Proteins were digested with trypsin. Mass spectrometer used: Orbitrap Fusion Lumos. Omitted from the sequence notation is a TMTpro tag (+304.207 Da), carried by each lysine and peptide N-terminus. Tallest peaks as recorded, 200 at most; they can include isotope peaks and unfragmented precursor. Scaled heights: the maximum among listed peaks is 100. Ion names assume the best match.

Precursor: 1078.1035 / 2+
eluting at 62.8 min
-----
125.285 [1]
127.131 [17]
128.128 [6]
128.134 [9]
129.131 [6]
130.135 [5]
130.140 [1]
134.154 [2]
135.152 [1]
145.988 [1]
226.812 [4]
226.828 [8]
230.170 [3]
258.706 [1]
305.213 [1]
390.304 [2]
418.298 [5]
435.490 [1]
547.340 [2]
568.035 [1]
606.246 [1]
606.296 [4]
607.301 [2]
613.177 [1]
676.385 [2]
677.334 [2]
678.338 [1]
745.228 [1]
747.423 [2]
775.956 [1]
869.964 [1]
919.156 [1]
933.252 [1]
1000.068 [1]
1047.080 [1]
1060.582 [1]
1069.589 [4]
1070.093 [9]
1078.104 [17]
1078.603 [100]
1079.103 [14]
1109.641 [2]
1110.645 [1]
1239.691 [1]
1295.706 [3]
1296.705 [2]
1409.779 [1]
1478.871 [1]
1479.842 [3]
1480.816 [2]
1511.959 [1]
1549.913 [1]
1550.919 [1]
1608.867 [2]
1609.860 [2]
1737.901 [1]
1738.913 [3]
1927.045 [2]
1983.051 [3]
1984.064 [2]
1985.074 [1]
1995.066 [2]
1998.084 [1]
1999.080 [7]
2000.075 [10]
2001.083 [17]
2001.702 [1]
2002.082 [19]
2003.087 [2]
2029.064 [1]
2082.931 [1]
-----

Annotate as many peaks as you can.
606.296: y(5)
677.334: y(6)
1109.641: y(7)
1295.706: y(9)
1479.842: y(11)
1608.867: y(12)
1737.901: y(13)
418.298: b(1)
547.340: b(2)
676.385: b(3)
747.423: b(4)
1478.871: b(8)
1549.913: b(9)
390.304: a(1)
1069.589: precursor-NH3(2+)
1078.104: precursor(2+)
305.213: whole tag
127.131: reporter ion
128.128: reporter ion
128.134: reporter ion
129.131: reporter ion
130.135: reporter ion
130.140: reporter ion
134.154: reporter ion
135.152: reporter ion
607.301: y(5) iso1
678.338: y(6) iso1
1070.093: precursor-NH3(2+) iso1
1110.645: y(7) iso1
1296.705: y(9) iso1
1550.919: b(9) iso1
1609.860: y(12) iso1
1738.913: y(13) iso1

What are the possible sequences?
IEEALGEKAPYNGR
Certainty: near certain

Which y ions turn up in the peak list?
y5, y6, y7, y9, y11, y12 and y13.

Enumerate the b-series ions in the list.
b1, b2, b3, b4, b8 and b9.

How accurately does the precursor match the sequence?
m/z calculated: 1078.1038. Resulting error: -0.3 ppm.

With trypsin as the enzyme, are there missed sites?
Yes; the enzyme missed 1, after K8.